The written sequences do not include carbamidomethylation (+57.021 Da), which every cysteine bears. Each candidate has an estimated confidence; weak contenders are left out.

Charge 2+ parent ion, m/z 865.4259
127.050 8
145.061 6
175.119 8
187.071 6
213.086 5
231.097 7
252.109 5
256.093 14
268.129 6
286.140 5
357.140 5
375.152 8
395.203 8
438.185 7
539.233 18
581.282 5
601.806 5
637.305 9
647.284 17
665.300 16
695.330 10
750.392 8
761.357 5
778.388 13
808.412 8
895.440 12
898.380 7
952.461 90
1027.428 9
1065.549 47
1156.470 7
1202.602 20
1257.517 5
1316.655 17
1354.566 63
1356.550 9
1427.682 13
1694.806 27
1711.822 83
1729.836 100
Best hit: EGVQNHIGSLNWGYR
Confidence: 99%
Modified residues: none
Elemental formula: C76H112N24O23
Theoretical neutral mass: 1728.8332 Da
Matched intensity: 62%
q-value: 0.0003
Source protein: thioredoxin-disulfide reductase (NADPH) (NEMVEDRAFT_v1g188544, A7SDH7)
Species: Nematostella vectensis
Order not fixed by the main ion series: E1-G2, G13-Y14
Fragment annotation:
1729.84: parent
952.46: y8
1065.55: y9
1202.60: y10
1316.66: y11
647.28: b6-H2O
665.30: b6
778.39: b7
1427.68: y12-NH3
895.44: y7
695.33: y5
637.31: a6
395.20: y3
175.12: y1
750.39: a7
808.41: y6
127.05: int GS-H2O
268.13: b3-H2O
187.07: b2
145.06: int GS
601.81: y10++
252.11: int NH
581.28: y4
761.36: b7-NH3
286.14: b3

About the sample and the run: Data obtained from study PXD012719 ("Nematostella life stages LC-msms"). In terms of species, the sample is from Nematostella vectensis. Digestion enzyme: trypsin. Instrument = Q Exactive. Note that fragments of known charge are reported as if singly charged.